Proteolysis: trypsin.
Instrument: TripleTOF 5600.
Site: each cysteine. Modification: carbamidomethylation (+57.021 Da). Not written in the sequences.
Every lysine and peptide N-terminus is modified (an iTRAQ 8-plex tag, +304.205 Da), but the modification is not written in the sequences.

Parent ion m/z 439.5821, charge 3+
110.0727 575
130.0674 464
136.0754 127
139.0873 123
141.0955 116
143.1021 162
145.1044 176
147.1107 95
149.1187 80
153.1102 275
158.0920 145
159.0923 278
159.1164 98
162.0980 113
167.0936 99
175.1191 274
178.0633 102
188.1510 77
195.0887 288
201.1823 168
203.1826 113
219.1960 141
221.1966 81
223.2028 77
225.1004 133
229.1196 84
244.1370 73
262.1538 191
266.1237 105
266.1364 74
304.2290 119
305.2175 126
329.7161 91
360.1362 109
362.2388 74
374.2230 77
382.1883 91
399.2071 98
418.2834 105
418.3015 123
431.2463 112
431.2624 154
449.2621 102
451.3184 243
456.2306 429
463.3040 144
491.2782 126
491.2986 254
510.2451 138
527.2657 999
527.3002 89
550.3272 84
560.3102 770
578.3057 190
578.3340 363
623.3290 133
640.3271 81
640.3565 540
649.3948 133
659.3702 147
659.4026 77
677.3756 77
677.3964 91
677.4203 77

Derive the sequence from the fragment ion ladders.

The neutral mass calculated from the precursor m/z 439.5821 and charge 3+ is 1315.724 Da.

Starting from water plus a proton (19.018), the y series reads from the C-terminus:
y1 175.1191: +156.1013 = R
y2 262.1538: +87.0347 = S
y3 399.2071: +137.0533 = H
y4 456.2306: +57.0235 = G
y5 527.2657: +71.0351 = A
y6 640.3565: +113.0908 = L/I
MH+ minus the last y ion: 676.38 = perhaps W + W, after taking off the terminal +304.21

In the b series, reading runs from the N-terminus and begins at a proton (1.007):
b1 491.2986: +490.2913 = W with the terminal +304.21
b2 578.3340: +87.0354 = S
b3 677.3964: +99.0624 = V

Result: WSVLAGHSR, 1315.730 Da (calculated). Caveat: nothing in these steps tells L from I.

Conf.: very high
Interpreted peaks: 110.07 imm. H; 158.09 y1-NH3+; 159.09 imm. W; 167.09 int GH-CO; 175.12 y1+; 195.09 int GH; 225.10 int HS; 244.14 y2-H2O+; 262.15 y2+; 382.19 y3-NH3+; 399.21 y3+; 456.23 y4+; 463.30 a1+; 491.30 b1+; 510.25 y5-NH3+; 527.27 y5+; 550.33 a2+; 560.31 b2-H2O+; 578.33 b2+; 623.33 y6-NH3+; 640.36 y6+; 649.39 a3+; 659.37 b3-H2O+; 677.40 b3+